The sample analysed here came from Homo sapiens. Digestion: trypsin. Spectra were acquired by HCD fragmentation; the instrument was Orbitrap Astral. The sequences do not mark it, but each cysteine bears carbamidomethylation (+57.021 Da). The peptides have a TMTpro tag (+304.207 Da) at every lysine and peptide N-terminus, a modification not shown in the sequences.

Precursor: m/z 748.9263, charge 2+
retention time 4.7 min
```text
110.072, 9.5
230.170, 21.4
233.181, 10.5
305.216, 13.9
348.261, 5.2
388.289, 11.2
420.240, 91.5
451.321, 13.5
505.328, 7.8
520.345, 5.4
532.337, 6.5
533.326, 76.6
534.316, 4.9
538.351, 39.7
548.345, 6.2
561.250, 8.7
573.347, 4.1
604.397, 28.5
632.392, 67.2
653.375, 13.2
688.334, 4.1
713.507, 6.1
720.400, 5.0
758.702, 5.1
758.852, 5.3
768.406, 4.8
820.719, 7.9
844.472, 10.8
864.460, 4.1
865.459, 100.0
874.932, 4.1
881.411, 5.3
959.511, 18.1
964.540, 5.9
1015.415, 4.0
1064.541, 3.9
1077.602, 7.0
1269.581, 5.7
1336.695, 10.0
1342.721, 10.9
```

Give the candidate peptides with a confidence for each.
DLVPDN(deam)SK (confidence 0.99)

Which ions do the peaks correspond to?
whole tag 305.216, b1 420.240, y1 451.321, a2 505.328, y2-18 520.345, b2 533.326, y2 538.351, a3 604.397, b3 632.392, y3 653.375, y4 768.406, b5 844.472, y5 865.459, b6 959.511, y7 1077.602

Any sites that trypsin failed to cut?
No.

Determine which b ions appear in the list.
b1, b2, b3, b5 and b6.

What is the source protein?
RNA transcription, translation and transport factor protein (RTRAF, Q9Y224), residues 101 to 108.